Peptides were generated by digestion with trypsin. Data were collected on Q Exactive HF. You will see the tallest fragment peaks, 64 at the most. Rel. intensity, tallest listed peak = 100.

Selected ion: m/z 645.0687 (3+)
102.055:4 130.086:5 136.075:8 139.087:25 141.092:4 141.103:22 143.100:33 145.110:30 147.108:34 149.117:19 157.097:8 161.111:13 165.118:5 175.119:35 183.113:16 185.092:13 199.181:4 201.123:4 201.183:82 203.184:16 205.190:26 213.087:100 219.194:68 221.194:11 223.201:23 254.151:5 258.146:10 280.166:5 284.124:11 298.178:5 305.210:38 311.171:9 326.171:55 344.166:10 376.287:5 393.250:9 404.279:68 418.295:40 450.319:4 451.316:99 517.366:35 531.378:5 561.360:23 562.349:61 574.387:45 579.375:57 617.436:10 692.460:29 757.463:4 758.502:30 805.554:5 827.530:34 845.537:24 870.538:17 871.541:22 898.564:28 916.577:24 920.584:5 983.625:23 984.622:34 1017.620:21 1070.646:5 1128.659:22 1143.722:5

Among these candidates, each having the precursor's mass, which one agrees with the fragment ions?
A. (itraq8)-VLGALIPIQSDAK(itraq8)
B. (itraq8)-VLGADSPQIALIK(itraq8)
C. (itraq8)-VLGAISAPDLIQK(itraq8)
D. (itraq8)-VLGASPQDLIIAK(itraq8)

C, sequence (itraq8)-VLGAISAPDLIQK(itraq8). Matched ions (b and y): 5 for A, 4 for B, 13 for C and 4 for D.

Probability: 0.99
Peak identities: 451.316 y1 | 579.375 y2 | 692.460 y3 | 805.554 y4 | 920.584 y5 | 1017.620 y6 | 404.279 b1 | 517.366 b2 | 574.387 b3 | 758.502 b5 | 845.537 b6 | 916.577 b7 | 1128.659 b9 | 562.349 y2-NH3 | 1070.646 y7-H2O | 827.530 b6-H2O | 898.564 b7-H2O | 376.287 a1 | 284.124 internal APD | 326.171 internal PDL | 305.210 intact tag